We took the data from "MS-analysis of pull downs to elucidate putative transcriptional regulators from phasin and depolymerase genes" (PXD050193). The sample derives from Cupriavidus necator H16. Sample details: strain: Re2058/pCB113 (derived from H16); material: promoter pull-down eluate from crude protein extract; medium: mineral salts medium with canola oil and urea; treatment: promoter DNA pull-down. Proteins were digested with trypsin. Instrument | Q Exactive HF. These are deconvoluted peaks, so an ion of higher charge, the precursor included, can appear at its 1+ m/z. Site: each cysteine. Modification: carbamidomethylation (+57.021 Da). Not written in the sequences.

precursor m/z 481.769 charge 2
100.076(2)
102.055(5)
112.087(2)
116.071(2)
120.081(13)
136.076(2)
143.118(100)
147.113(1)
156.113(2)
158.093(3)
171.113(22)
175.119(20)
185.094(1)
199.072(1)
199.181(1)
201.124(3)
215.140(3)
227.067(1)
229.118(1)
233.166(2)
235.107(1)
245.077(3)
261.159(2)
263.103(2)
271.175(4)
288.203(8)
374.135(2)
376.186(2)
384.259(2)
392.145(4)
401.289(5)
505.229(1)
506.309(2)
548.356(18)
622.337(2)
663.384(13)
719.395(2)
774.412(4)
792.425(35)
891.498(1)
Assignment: AVEDFLIR
Confidence in the match: very high
Mods: none; Elemental formula: C44H71N11O13; Theoretical neutral mass: 961.5233 Da; Matched intensity: 93%; Bonds covered: 7 of 7; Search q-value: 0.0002; Neutral mass: 961.523 Da; Order not shown by the fragments: none
Assignments: 102.055 [imm. E]; 112.087 [imm. R-NH3]; 120.081 [imm. F]; 143.118 [a2]; 158.093 [y1-NH3]; 171.113 [b2]; 175.119 [y1]; 201.124 [int. VE-CO]; 227.067 [int. ED-H2O]; 229.118 [int. VE]; 233.166 [int. FL-CO]; 235.107 [int. DF-CO]; 245.077 [int. ED]; 261.159 [int. FL]; 263.103 [int. DF]; 271.175 [y2-NH3]; 288.203 [y2]; 374.135 [int. EDF-H2O]; 376.186 [int. DFL]; 384.259 [y3-NH3]; 392.145 [int. EDF]; 401.289 [y3]; 505.229 [int. EDFL]; 548.356 [y4]; 663.384 [y5]; 774.412 [y6-H2O]; 792.425 [y6]; 891.498 [y7]